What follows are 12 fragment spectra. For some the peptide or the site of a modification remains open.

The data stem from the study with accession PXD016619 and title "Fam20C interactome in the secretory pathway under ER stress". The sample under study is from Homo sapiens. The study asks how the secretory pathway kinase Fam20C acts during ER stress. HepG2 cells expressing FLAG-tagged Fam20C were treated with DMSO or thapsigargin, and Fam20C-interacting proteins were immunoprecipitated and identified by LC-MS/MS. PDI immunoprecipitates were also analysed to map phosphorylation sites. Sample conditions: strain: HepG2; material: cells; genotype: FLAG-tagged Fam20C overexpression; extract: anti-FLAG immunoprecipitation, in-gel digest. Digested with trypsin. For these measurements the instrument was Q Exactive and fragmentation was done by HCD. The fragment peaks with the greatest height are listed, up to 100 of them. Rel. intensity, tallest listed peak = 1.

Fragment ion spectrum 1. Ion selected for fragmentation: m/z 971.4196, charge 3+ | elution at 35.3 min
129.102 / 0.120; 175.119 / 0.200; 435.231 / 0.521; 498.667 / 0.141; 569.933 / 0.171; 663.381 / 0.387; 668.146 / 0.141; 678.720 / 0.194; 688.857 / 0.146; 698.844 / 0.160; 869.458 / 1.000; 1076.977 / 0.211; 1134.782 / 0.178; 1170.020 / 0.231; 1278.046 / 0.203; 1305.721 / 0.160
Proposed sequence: NDQDTWDYTNPNLSGQGDPGSNPNKR with a sodium ion in place of a proton (+21.982 Da) (unlocalised) - low, 40%
What each peak is:
175.12: y1
435.23: y8++
869.46: y8
1076.98: y20++
1170.02: y21++
1278.05: y23++

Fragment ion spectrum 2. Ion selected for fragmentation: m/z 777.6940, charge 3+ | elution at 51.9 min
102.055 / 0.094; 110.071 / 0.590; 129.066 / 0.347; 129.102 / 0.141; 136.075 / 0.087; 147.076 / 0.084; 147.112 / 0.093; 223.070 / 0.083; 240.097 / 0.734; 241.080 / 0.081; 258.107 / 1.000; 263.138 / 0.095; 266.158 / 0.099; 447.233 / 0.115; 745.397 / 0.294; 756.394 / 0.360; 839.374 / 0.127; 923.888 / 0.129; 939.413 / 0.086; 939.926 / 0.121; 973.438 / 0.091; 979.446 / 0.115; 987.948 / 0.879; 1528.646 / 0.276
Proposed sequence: EQVPSLGSNVAC(cam)GLAYTDYHK with a sodium ion in place of a proton (+21.982 Da); the site is not settled - low, 40%
What each peak is:
102.06: a1
110.07: imm(H)
129.10: y1-H2O
136.08: imm(Y)
147.11: y1
240.10: b2-H2O
241.08: b2-NH3
258.11: b2
266.16: y2-H2O
447.23: y3
987.95: y18++

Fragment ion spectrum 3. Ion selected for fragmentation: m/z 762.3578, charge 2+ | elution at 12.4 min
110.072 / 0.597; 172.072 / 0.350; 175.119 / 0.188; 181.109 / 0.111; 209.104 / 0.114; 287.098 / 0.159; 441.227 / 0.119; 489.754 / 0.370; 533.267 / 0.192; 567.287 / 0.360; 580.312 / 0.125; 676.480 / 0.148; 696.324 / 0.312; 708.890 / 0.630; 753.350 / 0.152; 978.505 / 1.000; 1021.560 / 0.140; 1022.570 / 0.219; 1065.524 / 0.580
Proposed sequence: NGDTASPKE(cam)YTAGR - low, 55%; else NGDTASPK(cam)EYTAGR - very low, 20%
What each peak is (first sequence):
172.07: b2
175.12: y1
287.10: b3
441.23: y7++
489.75: y8++
533.27: y9++
567.29: y5
696.32: y13-H2O++
753.35: y6
978.51: y8
1065.52: y9

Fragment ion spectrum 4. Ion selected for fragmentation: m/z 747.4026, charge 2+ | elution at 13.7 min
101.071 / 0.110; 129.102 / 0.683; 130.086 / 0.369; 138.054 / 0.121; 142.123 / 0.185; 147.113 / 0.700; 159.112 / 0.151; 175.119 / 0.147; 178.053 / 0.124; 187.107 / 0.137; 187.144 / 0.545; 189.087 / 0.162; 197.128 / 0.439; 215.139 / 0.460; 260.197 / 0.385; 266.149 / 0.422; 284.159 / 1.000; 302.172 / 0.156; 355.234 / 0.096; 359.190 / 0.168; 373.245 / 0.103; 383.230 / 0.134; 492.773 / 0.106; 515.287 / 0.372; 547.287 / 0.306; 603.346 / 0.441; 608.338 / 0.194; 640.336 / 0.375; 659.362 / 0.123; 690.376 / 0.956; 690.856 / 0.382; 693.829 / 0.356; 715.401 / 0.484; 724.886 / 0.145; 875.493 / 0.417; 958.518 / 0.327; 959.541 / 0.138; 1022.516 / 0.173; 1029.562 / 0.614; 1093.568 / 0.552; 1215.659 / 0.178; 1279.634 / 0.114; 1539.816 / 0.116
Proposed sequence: ITSVAM(ox)K(cam)SGGTQLK - medium, 75%
What each peak is:
101.07: imm(Q)
129.10: y1-H2O
130.09: y1-NH3
147.11: y1
159.11: int(SV-CO)
187.11: int(SV)
187.14: a2
189.09: int(TS)
197.13: b2-H2O
215.14: b2
260.20: y2
284.16: b3-H2O
302.17: b3
359.19: int(TSVA)
383.23: b4-H2O
515.29: y10-CH4SO++
547.29: y10++
603.35: y6
608.34: y12-CH4SO++
640.34: y12++
690.38: y7
690.86: y13++
715.40: parent-CH4SO++
875.49: y8
1029.56: y10-CH4SO
1093.57: y10

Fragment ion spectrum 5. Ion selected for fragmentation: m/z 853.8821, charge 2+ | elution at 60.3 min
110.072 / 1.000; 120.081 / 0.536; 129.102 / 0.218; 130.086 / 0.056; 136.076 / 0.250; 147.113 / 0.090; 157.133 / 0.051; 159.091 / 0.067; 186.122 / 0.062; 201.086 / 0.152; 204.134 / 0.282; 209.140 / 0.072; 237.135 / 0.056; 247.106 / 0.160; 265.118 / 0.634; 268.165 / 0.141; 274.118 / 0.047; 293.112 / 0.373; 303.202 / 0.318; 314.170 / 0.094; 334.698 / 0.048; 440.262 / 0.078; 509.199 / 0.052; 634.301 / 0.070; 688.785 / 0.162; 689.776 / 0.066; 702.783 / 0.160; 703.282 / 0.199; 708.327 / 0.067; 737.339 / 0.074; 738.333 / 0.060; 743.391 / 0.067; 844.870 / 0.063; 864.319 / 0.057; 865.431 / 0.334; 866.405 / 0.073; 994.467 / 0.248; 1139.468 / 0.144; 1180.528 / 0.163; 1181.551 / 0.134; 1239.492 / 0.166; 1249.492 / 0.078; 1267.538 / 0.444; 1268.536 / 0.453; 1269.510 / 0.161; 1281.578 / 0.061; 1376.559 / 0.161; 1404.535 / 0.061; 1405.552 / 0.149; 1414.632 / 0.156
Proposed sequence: EYFSWEGAFQHVGK with a sodium ion in place of a proton (+21.982 Da); the site is not settled - fairly high, 90%
What each peak is:
110.07: imm(H)
120.08: imm(F)
129.10: y1-H2O
130.09: y1-NH3
136.08: imm(Y)
147.11: y1
159.09: imm(W)
186.12: y2-H2O
204.13: y2
209.14: int(HV-CO)
237.14: int(HV)
265.12: a2
274.12: int(SW)
293.11: b2
303.20: y3
440.26: y4
509.20: b4-H2O
634.30: y11++
702.78: b11++
703.28: b11++ iso1
844.87: parent-H2O++
864.32: b6
994.47: y9
1180.53: y10
1249.49: b10-H2O
1376.56: a11
1404.54: b11
1414.63: y12

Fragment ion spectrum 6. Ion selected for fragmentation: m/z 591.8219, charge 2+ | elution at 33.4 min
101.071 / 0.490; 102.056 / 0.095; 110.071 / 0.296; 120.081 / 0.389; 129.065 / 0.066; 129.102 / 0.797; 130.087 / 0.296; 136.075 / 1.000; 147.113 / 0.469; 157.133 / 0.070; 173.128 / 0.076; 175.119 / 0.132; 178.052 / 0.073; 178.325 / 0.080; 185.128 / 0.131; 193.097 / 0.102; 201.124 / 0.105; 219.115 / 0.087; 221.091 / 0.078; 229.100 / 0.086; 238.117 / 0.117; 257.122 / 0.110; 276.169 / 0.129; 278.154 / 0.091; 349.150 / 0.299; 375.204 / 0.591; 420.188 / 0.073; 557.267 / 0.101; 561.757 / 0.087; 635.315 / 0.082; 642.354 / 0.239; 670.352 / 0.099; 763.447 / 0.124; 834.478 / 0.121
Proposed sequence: YGQALFKPMK - high, 99%
What each peak is:
101.07: imm(Q)
120.08: imm(F)
129.10: y1-H2O
130.09: y1-NH3
136.08: imm(Y)
147.11: y1
157.13: int(AL-CO)
185.13: int(AL)
193.10: a2
221.09: b2
229.10: int(PM)
257.12: int(GQA)
276.17: int(FK)
278.15: y2
349.15: b3
375.20: y3
420.19: b4
763.45: y6
834.48: y7

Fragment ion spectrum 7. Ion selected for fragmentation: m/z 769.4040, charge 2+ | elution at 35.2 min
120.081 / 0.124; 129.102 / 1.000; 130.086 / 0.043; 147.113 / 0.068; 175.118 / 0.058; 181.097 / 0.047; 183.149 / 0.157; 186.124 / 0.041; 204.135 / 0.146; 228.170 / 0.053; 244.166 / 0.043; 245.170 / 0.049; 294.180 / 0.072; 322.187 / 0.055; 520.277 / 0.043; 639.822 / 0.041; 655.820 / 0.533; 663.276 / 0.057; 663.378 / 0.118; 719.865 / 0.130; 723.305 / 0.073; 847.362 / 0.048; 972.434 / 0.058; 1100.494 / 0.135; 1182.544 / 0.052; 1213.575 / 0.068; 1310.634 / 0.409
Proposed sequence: VKPLQDQNELFGK and a sodium ion in place of a proton (+21.982 Da), position not fixed by the fragments - fairly high, 90%
What each peak is:
120.08: imm(F)
129.10: y1-H2O
130.09: y1-NH3
147.11: y1
186.12: y2-H2O
204.14: y2
228.17: b2
655.82: y11++
719.87: y12++
972.43: y8
1100.49: y9
1213.58: y10
1310.63: y11

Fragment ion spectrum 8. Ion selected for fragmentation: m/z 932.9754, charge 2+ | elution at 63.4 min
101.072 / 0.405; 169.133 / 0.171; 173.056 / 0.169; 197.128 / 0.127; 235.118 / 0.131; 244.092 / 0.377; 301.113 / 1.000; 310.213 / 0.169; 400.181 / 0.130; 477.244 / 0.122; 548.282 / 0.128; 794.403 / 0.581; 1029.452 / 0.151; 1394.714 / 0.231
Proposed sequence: GDQVAPVLYQPHLEALD - fairly high, 90%
What each peak is:
101.07: imm(Q)
169.13: int(PV-CO)
173.06: b2
197.13: int(PV)
235.12: int(PH)
244.09: int(DQ)
301.11: b3
310.21: int(PVL)
400.18: b4
477.24: int(PHLE)
548.28: int(PHLEA)
794.40: y7
1394.71: y12

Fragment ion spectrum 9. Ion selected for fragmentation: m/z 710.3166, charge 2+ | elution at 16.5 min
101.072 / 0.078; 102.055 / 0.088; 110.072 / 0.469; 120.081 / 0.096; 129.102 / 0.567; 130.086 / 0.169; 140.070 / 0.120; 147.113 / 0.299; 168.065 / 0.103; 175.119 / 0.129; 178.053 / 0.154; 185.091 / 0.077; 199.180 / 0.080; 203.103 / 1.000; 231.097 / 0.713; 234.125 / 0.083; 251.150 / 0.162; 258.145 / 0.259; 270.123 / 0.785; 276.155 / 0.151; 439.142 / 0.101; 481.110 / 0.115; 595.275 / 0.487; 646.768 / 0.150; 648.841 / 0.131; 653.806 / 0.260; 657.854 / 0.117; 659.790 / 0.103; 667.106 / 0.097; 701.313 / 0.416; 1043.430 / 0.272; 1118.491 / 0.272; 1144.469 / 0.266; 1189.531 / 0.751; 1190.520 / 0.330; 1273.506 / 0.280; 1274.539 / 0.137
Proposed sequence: TEADAEKTFEEK + a sodium ion in place of a proton (+21.982 Da) (site open) - fairly high, 90%
What each peak is:
102.06: imm(E)
120.08: imm(F)
129.10: y1-H2O
130.09: y1-NH3
147.11: y1
203.10: a2
231.10: b2
258.15: y2-H2O
276.16: y2
439.14: b4
595.28: y10++
659.79: y11++
701.31: parent-H2O++
1118.49: y9
1144.47: b10
1189.53: y10
1273.51: b11

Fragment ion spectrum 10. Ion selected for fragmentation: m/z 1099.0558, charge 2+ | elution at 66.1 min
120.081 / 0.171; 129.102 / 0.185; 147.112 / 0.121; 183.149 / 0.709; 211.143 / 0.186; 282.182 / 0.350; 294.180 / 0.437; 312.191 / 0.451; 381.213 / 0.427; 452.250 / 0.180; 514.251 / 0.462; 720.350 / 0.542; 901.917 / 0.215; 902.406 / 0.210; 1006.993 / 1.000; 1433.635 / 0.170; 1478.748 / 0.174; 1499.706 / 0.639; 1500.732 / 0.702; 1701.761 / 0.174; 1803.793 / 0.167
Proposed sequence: LAPITSDPTEATAVGAVEASFK + a sodium ion in place of a proton (+21.982 Da) (site open) - low, 40%
What each peak is:
120.08: imm(F)
129.10: y1-H2O
147.11: y1
183.15: int(PI-CO)
211.14: int(PI)
282.18: b3
294.18: y2
312.19: int(PIT)
381.21: y3
452.25: y4
514.25: int(PITSD)
901.92: y18++
1006.99: y20++
1499.71: y15
1701.76: y17

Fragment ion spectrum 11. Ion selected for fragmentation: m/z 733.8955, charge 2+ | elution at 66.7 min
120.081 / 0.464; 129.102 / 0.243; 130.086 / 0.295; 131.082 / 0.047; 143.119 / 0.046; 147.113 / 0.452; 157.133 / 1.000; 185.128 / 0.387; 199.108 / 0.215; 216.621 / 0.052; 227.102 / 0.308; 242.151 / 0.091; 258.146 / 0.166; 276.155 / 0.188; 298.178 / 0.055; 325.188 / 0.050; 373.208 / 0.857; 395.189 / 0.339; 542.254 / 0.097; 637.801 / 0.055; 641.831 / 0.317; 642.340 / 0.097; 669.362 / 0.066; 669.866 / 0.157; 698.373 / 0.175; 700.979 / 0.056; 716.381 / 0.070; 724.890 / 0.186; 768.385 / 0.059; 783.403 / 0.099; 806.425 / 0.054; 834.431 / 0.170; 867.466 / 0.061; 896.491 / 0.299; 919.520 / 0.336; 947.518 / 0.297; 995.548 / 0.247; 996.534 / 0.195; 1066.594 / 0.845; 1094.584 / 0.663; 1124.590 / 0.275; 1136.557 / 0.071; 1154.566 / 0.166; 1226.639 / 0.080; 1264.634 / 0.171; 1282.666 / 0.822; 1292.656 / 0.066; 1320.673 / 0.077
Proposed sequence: unidentified

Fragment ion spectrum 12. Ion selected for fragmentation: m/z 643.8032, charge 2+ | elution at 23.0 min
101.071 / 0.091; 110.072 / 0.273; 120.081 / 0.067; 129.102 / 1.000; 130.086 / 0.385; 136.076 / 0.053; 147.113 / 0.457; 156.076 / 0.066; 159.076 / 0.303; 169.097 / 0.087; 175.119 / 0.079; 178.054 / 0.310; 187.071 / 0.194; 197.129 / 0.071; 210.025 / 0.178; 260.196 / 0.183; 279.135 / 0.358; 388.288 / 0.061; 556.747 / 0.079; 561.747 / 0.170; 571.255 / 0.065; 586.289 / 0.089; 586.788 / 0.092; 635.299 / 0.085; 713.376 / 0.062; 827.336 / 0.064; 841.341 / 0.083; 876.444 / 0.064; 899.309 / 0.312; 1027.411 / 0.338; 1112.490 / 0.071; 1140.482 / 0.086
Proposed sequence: DASNWSTDKLK and a sodium ion in place of a proton (+21.982 Da), position not fixed by the fragments - fairly high, 90%
What each peak is:
129.10: y1-H2O
130.09: y1-NH3
147.11: y1
159.08: a2
187.07: b2
260.20: y2
388.29: y3
561.75: b10-H2O++
586.29: y10++
586.79: y10++ iso1
635.30: parent-NH3++
713.38: y6
899.31: b8
1027.41: b9
1112.49: a10
1140.48: b10